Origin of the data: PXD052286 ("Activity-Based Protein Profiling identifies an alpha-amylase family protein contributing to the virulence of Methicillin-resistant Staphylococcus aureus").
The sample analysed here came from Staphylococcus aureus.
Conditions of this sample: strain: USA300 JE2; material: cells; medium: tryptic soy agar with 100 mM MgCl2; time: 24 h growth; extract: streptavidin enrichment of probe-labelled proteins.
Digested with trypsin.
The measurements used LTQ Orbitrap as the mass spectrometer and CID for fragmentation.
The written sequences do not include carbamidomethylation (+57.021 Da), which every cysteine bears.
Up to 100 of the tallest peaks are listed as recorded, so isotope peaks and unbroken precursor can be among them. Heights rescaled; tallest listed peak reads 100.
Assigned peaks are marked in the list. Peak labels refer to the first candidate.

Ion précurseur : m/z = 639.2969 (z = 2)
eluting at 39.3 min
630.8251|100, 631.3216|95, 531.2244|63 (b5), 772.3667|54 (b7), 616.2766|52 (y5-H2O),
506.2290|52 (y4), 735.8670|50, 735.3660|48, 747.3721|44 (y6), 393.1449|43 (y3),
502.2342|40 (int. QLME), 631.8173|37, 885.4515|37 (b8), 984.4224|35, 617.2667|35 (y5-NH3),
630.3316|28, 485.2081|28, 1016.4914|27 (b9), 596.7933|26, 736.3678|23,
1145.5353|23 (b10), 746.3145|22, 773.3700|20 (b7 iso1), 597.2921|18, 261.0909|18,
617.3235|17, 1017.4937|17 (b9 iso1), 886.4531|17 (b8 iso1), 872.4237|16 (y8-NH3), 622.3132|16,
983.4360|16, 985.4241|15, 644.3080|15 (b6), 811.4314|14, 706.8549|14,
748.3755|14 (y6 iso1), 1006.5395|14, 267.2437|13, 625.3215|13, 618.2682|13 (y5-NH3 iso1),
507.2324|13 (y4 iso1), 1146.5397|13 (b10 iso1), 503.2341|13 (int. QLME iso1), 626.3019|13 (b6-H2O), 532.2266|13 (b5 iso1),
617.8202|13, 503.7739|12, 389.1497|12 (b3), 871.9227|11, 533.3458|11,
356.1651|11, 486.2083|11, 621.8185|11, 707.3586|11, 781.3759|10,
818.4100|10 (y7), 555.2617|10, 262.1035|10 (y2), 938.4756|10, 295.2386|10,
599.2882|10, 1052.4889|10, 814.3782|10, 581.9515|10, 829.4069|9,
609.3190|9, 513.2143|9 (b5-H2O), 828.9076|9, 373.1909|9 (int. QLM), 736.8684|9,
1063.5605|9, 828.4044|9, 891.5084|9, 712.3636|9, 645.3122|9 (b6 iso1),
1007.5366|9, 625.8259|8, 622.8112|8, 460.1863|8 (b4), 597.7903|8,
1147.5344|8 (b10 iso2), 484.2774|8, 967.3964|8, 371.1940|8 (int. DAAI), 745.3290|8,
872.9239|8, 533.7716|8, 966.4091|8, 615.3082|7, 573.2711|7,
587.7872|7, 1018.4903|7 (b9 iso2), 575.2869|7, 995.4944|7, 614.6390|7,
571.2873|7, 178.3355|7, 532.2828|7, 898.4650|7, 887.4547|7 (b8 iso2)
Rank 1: ICDAAIQLMEN, almost certain
Molecular formula: C52H88N14O19S2
Share of listed intensity explained: 41%
Bond coverage: 8 of 10
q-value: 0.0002
Specificity: one end was not made by the enzyme
Residues the ladder does not order: I1-D3